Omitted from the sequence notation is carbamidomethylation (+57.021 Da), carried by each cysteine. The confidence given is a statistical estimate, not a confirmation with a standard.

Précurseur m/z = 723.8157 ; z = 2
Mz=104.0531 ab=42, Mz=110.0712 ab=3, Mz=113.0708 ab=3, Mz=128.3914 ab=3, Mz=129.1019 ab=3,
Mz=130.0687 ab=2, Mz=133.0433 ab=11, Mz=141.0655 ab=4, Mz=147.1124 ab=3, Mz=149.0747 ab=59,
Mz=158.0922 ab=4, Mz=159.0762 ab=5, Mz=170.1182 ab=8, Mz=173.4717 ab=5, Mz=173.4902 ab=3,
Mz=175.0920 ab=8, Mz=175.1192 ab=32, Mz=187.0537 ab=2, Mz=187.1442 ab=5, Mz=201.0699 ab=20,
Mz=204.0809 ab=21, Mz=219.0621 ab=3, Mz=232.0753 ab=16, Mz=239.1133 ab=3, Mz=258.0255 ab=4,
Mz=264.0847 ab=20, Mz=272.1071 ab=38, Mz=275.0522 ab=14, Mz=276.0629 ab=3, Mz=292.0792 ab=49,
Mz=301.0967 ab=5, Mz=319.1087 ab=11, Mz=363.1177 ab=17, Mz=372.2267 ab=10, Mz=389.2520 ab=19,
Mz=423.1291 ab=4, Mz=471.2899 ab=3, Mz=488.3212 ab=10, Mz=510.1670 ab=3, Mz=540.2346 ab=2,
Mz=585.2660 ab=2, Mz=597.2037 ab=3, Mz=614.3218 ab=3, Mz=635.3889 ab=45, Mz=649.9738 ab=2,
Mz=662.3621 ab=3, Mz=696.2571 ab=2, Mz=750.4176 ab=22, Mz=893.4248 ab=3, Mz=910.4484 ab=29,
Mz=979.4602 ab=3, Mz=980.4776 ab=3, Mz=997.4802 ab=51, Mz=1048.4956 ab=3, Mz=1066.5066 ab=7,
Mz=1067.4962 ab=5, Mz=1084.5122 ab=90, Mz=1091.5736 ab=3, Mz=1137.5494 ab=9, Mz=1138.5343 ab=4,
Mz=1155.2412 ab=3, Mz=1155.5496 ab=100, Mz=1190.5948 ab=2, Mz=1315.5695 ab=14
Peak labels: 175.1192 (y1) | 389.2520 (y2) | 488.3212 (y3) | 635.3889 (y4) | 750.4176 (y5) | 910.4484 (y6) | 997.4802 (y7) | 1084.5122 (y8) | 1155.5496 (y9) | 1315.5695 (y10) | 292.0792 (b2) | 363.1177 (b3) | 158.0922 (y1-NH3) | 372.2267 (y2-NH3) | 471.2899 (y3-NH3) | 893.4248 (y6-NH3) | 979.4602 (y7-H2O) | 1066.5066 (y8-H2O) | 1137.5494 (y9-H2O) | 264.0847 (a2) | 141.0655 (int. AS-H2O) | 159.0762 (int. AS) | 204.0809 (int. CA-CO) | 232.0753 (int. CA) | 301.0967 (int. CAS-H2O) | 319.1087 (int. CAS) | 510.1670 (int. SCDF) | 104.0531 (imm. M) | 133.0433 (imm. C(cam))
What it could be:
1. MCASSCDFVK(+86.04)R (confidence 0.90)
Elemental formula: C58H95N17O20S3 | Calculated monoisotopic mass: 1445.6101 Da | Matched intensity: 73% | Cleavages seen: 10 of 10 | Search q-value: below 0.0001 | Order taken from the database: none

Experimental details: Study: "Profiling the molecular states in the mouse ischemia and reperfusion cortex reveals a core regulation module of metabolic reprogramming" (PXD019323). Derived from Mus musculus. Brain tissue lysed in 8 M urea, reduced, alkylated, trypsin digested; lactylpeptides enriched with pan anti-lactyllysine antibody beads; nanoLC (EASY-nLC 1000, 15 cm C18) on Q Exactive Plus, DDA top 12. Digestion was done with trypsin. Run on Q Exactive Plus, fragmented with HCD.